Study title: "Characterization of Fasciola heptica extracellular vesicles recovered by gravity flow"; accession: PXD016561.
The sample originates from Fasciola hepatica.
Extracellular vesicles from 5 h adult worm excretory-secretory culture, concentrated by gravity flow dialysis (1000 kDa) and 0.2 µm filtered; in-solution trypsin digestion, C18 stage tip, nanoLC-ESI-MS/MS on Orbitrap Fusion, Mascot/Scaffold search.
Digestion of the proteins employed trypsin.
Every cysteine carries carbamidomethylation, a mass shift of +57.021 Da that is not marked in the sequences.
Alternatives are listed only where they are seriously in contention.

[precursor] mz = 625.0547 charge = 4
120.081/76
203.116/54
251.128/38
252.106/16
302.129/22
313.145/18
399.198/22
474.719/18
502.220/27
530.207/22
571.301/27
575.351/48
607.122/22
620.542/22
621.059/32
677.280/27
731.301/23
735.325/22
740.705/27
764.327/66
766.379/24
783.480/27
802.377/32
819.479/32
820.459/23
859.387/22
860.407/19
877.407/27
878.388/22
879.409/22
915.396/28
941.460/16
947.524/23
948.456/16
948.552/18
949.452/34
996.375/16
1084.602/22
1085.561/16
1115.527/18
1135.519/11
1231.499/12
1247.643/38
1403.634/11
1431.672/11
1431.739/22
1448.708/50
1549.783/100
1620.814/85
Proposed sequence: FMNHFSLATNSYHQLMDSLLK
Confidence: firm, 99%
Calculated monoisotopic mass: 2496.1930 Da
Backbone bonds with an ion: 10 of 20
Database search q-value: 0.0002
Protein: MHD domain-containing protein (D915_007722, A0A4E0R592)
Precursor neutral mass: 2496.190 Da
Interpreted peaks:
ion	m/z
F immonium	120.081
b8++	474.719
y5	575.351
p-H2O++++	620.542
b5	677.280
b6	764.327
y13-H2O++	766.379
y14-NH3++	802.377
y7	819.479
b7-H2O	859.387
b7	877.407
y8	947.524
b8	948.456
y9	1084.602
y10	1247.643
y12-NH3	1431.672
y12	1448.708
y13	1549.783
y14	1620.814